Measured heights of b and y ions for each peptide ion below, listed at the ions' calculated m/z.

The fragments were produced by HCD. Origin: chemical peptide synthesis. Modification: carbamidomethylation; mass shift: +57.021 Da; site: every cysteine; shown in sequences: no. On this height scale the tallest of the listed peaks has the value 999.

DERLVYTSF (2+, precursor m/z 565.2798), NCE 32
166.09	999	y1
253.12	749	y2
354.17	60	y3
401.18	130	b3
439.22	30	b7 2+
514.26	150	b4
613.33	689	b5
776.39	659	b6
877.44	460	b7
964.47	370	b8

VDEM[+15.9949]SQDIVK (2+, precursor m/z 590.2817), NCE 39
147.11	999	y1
215.10	799	b2
246.18	639	y2
344.15	220	b3
359.27	280	y3
474.29	370	y4
491.18	120	b4
602.35	190	y5
689.38	749	y6
836.42	140	y7
965.46	80	y8
1080.49	160	y9

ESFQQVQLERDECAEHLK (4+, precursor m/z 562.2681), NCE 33
147.11	230	y1
199.13	20	y3 2+
217.08	80	b2
260.20	200	y2
379.19	20	y6 2+
397.26	190	y3
467.23	90	y11 3+
492.21	70	b4
526.30	90	y4
542.93	30	y13 3+
579.27	170	y9 2+
597.34	140	y5
620.27	120	b5
623.31	20	b10 2+
643.79	460	y10 2+
677.33	40	y16 3+
700.34	999	y11 2+
706.34	30	y17 3+
757.37	110	y6
764.36	809	y12 2+
813.90	260	y13 2+
860.88	40	b14 2+
877.93	130	y14 2+
886.41	40	y7
941.96	30	y15 2+
1001.44	20	y8